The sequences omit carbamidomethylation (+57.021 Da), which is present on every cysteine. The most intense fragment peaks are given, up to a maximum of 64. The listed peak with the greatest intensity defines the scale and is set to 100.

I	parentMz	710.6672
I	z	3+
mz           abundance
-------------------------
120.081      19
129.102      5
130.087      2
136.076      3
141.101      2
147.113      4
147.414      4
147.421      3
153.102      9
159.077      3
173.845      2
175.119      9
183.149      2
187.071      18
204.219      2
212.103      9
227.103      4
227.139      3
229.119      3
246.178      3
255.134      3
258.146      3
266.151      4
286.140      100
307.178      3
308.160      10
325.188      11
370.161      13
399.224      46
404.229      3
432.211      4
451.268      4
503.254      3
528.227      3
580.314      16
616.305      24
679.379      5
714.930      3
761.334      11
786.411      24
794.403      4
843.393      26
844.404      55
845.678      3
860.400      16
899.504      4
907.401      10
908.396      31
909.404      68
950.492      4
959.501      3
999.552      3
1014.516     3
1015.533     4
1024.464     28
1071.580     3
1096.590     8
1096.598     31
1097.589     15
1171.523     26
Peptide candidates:
#1 SSEKAEEVVFDDDVEYLR (firm)
Modifications: none | Molecular formula: C92H140N22O36 | Error: -0.1 ppm | Matched intensity: 20% | Source protein: DnaJ homolog subfamily C member 2 (LOC113502036, A0A7E5WEU6) | Protein positions: 51-68 | Organism: Trichoplusia ni | Residues the ladder does not order: S1-K4, Y16-L17
Peak labels: imm. F 120.081 | imm. Y 136.076 | y1 175.119 | b4 432.211 | y3 451.268 | b5 503.254 | y4 580.314 | y5 679.379 | b7 761.334 | y6 794.403 | b8 860.400 | y8 1024.464 | y9 1171.523

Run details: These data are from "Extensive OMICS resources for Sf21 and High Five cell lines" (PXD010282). The study covers Spodoptera frugiperda and Trichoplusia ni. Sample details: strain: High Five; material: cells; extract: tryptic peptides, high pH reversed-phase prefractionated; method: MaxQuant Andromeda peak list, HCD FTMS. Proteolysis: trypsin. Where isotope peaks gave a fragment's charge, it was converted to its singly charged m/z.